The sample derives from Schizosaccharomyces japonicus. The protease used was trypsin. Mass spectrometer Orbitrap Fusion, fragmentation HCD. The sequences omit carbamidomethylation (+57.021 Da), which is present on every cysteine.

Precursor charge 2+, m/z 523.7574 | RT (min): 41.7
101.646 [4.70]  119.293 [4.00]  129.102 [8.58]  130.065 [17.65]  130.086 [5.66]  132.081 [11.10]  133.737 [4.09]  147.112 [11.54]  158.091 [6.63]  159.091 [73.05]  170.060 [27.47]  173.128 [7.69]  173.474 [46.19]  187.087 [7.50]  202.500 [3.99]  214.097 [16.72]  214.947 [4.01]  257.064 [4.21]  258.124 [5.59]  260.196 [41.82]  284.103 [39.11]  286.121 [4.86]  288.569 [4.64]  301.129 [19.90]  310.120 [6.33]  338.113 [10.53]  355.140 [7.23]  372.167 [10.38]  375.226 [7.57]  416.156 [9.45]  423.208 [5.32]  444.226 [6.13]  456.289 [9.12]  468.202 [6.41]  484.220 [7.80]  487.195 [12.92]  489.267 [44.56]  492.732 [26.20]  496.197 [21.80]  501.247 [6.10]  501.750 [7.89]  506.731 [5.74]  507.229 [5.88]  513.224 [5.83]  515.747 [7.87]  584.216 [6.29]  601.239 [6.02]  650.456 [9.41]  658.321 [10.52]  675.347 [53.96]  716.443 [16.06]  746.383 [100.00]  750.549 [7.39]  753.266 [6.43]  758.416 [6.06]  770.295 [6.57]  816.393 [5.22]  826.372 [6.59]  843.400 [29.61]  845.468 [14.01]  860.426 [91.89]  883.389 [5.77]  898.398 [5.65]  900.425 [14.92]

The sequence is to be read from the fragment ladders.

The precursor ion (m/z 523.7574, charge 2+) has a neutral mass of 1045.500 Da.

With water plus a proton (19.018) as the starting point, the y ladder from the C-terminus reads:
y1 147.112: +128.094 = K
y2 260.196: +113.084 = L/I
y3 375.226: +115.030 = D
y4 489.267: +114.041 = N
y5 675.347: +186.080 = W
y6 746.383: +71.036 = A
y7 860.426: +114.043 = N
The gap from the last y ion to the whole peptide (MH+) is 186.08, which corresponds to W

b ladder, starting at 1.007 for a proton, read from the N-terminus:
b2 301.129: +300.122 = a gap consistent with H + Y, or N + W
b3 372.167: +71.038 = A

The matched peptide is WNAWNDLK, calculated mass 1045.498 Da. The ladders do not distinguish L from I.

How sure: 99%
Peak identities:
y1-H2O: 129.102
y1-NH3: 130.086
y1: 147.112
W immonium: 159.091
int. AW: 258.124
y2: 260.196
b2-NH3: 284.103
b2: 301.129
b3-NH3: 355.140
b3: 372.167
y3: 375.226
int. WND: 416.156
int. AWND: 487.195
y4: 489.267
y5-NH3: 658.321
y5: 675.347
y6: 746.383
b6-NH3: 770.295
y7-NH3: 843.400
y7: 860.426